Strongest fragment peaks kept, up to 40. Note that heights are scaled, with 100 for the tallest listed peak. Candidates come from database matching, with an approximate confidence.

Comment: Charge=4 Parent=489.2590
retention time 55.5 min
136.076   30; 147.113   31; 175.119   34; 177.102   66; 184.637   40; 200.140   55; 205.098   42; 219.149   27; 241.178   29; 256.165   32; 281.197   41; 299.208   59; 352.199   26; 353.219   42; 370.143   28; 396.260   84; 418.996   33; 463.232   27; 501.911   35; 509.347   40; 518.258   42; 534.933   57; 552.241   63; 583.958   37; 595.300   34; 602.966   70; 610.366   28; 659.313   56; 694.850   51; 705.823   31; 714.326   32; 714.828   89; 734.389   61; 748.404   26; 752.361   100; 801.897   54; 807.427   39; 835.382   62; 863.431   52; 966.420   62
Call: AKVPLQTLHMTSENQEK
P(correct): 99%
Elemental formula: C83H140N24O28S; Bonds covered: 10 of 16; Organism: Homo sapiens; Measured neutral mass: 1953.007 Da; Residues whose order the peaks leave open: A1-K2, T7-L8, T11-E13, N14-E16
Peak labels: y1 at 147.113, b2 at 200.140, b3-18 at 281.197, b3 at 299.208, internal TLH at 352.199, b4 at 396.260, b5 at 509.347, y4 at 518.258, y9^2 at 552.241, y11^2 at 659.313, y12-18^2 at 714.326, y12-17^2 at 714.828, y7 at 835.382, y8 at 966.420

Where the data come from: The sample derives from Homo sapiens. Experimental condition: strain: HEK293T; material: cells. Digestion of the proteins employed trypsin. Spectra were acquired by HCD fragmentation.